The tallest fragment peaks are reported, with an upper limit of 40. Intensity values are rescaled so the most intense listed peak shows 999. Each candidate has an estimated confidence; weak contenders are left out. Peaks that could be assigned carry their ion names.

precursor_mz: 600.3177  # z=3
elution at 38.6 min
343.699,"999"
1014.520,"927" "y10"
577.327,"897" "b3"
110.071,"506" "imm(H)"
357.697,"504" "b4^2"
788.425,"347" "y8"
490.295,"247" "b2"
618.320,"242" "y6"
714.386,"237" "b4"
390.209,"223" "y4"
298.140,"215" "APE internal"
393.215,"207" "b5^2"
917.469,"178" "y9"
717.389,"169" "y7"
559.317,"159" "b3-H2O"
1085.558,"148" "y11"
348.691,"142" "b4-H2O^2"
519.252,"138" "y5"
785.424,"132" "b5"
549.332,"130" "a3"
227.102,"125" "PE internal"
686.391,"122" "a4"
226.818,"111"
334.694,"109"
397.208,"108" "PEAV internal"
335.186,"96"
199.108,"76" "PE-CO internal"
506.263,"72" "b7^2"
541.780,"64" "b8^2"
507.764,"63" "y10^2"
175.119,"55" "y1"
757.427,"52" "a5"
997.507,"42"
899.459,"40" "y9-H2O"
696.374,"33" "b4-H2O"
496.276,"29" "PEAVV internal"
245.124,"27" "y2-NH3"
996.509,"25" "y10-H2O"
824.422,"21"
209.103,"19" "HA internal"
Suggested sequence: [+304.2071]-ANSHAPEAVVEGASR
Probability correct: 99%
Modifications: a TMTpro tag on the N-terminus; Formula: C69[13C]7H124N22[15N]2O26; Calculated mass: 1797.9294 Da; Precursor error: +1.0 ppm; Explained intensity: 83%; Bonds covered: 11 of 14

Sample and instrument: The peptides result from digestion with trypsin. MS instrument: Orbitrap Fusion Lumos.